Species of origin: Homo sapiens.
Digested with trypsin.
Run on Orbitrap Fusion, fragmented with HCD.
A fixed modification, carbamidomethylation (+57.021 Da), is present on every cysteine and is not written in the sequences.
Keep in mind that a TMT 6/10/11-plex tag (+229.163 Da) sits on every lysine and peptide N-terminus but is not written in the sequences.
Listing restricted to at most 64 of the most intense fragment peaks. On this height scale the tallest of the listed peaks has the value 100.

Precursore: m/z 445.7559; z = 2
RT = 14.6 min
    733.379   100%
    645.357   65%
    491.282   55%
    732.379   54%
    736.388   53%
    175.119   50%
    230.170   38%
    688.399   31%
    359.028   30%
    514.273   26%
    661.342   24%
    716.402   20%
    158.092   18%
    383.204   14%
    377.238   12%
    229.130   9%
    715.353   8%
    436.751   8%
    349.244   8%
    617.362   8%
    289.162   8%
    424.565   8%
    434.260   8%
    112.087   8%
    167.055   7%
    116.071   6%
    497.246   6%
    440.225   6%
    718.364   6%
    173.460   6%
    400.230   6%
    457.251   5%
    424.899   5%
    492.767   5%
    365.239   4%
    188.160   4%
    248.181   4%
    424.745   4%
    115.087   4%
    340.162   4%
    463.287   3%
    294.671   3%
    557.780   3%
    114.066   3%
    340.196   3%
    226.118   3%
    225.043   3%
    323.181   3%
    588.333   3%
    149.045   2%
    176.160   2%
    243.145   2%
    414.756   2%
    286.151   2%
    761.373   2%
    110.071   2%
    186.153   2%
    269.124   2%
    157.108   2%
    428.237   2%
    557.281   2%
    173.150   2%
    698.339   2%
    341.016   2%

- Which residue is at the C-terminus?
  Arginine (R)

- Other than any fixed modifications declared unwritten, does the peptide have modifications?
  None.

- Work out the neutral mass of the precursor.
  The neutral mass is 889.497 Da, from (m/z − 1.00728) × 2.

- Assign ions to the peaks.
  175.119: y1 +R
400.230: y4 +PGA
457.251: y5 +G
229.130: y5^2
514.273: y6 +G
377.238: b1 +F
434.260: b2 +G
491.282: b3 +G
588.333: b4 +P
645.357: b5 +G
157.108: y1-18
158.092: y1-17
286.151: y3-17
383.204: y4-17
440.225: y5-17
497.246: y6-17
349.244: a1
463.287: a3
617.362: a5
436.751: prec-18^2
226.118: PGA internal
269.124: GGPG internal
112.087: Imm-R-17
230.170: intact tag

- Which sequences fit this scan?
  FGGPGAR
Probability correct: 99%

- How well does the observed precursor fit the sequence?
  Calculation gives m/z 445.7559, hence an error of 0.0 ppm.

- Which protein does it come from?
  Small ribosomal subunit protein uS9 (RPS16, P62249), residues 132 to 138.

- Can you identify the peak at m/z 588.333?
  m/z: 588.333 | Ion: b4 | Description: the first 4 residues (FGGP), charge 1+

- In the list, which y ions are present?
  y1, y4, y5 and y6.